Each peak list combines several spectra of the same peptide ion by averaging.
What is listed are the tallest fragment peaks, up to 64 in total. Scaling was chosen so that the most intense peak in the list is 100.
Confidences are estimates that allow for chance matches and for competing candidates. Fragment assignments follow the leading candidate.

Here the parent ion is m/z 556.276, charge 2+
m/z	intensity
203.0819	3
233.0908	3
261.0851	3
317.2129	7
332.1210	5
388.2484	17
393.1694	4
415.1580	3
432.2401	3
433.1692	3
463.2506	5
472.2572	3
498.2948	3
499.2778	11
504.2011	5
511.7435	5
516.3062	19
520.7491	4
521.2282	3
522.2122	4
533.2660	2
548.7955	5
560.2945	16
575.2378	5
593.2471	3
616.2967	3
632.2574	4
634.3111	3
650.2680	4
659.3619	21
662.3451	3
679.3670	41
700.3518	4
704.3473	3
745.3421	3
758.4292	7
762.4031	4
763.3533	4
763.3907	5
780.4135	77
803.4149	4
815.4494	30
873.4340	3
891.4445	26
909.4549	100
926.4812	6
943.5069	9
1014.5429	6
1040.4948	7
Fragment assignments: y3 +GLK 317.2129, y4 +A 388.2484, y5 +Q 516.3062, y6 +Y 679.3670, y7 +T 780.4135, y8 +E 909.4549, y9 +M 1040.4948, y9^2+ 520.7491, b2 +AM 203.0819, b3 +E 332.1210, b4 +T 433.1692, y5-NH3 499.2778, y6-NH3 662.3451, y7-H2O 762.4031, y7-NH3 763.3907, y8-H2O 891.4445, y9-H2O^2+ 511.7435, b4-H2O 415.1580, int(ME-CO) 233.0908, int(ME) 261.0851, int(TYQ) 393.1694, int(ETYQ) 522.2122
Sequences that fit:
  AMETYQAGLK: near certain
Modified residues: none
Elemental formula: C48H78N12O16S
Intensity explained: 68%

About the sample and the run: The sample was sourced from Zea mays. Peptide fragmentation: CID.